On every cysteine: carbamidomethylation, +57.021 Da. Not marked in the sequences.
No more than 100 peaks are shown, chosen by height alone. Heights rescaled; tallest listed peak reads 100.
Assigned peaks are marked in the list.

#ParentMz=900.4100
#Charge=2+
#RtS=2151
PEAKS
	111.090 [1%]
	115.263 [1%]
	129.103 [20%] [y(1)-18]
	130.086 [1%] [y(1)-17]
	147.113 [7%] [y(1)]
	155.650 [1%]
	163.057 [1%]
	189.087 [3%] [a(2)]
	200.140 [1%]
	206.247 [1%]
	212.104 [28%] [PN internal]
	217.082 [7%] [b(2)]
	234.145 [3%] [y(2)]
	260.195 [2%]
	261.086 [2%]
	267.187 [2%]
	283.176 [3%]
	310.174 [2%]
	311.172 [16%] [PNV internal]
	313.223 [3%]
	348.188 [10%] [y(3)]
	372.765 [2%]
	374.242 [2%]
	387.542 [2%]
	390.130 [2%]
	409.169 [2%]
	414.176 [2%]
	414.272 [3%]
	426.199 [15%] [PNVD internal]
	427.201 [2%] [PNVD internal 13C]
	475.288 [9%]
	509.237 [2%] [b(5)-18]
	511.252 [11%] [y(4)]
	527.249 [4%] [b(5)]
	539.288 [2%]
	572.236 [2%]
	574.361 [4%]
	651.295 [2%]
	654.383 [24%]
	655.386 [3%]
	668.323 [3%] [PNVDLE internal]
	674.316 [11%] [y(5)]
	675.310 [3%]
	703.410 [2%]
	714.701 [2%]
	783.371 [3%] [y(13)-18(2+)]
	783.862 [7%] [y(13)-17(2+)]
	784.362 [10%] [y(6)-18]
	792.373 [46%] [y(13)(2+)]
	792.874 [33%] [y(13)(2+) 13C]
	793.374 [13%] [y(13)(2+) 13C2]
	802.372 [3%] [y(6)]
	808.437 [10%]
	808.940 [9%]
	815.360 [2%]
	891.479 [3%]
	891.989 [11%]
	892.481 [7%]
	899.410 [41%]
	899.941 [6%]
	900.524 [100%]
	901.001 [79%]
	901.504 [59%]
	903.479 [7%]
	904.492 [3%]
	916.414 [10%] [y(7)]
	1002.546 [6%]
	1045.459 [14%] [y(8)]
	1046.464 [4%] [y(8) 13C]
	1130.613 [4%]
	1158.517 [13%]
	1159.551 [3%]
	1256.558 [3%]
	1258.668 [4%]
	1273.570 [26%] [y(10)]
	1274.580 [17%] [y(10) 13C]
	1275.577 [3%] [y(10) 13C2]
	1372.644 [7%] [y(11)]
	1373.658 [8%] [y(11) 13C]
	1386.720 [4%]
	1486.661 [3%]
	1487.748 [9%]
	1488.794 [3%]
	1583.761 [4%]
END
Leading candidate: SEPNVDLENQYYNSK
Confidence in the match: 99%
Monoisotopic mass: 1798.8010 Da | Backbone bonds with an ion: 11 of 14 | Source protein: COP9 signalosome complex subunit 2 (COPS2, P61201) | Taxon: Homo sapiens | Observed mass: 1798.805 Da

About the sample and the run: organism=Homo sapiens. Fragmentation mode: HCD.